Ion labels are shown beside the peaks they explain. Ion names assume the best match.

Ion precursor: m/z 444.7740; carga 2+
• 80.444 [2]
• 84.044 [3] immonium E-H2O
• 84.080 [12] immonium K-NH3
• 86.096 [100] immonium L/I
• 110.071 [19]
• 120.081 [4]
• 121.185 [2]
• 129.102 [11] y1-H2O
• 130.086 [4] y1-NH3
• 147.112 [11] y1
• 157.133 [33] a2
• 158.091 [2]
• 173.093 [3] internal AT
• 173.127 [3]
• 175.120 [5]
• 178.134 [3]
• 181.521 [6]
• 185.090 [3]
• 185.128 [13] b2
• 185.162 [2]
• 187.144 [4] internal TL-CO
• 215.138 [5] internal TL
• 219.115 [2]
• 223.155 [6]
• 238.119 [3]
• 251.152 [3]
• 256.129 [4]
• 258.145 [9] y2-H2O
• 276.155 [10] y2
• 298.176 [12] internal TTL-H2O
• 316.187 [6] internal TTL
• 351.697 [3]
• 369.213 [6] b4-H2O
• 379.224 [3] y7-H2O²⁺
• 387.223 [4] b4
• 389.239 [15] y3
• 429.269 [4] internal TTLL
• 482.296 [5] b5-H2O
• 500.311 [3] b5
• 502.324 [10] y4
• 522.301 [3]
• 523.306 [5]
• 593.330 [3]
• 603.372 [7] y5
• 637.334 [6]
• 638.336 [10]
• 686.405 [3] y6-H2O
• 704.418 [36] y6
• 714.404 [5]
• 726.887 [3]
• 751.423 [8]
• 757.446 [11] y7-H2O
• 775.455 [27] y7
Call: LATTLLEK
Confidence in the match: near certain
Modified residues: none | Mass error: +0.7 ppm | Explained intensity: 76% | Backbone bonds with an ion: 7 of 7 | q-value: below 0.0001 | Species: Toxoplasma gondii | Observed mass: 887.533 Da

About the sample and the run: The sample was prepared from Toxoplasma gondii ME49. The sample: strain: ME49; extract: in-gel tryptic digest. The enzyme used for digestion was trypsin. Instrument of acquisition: Orbitrap Eclipse.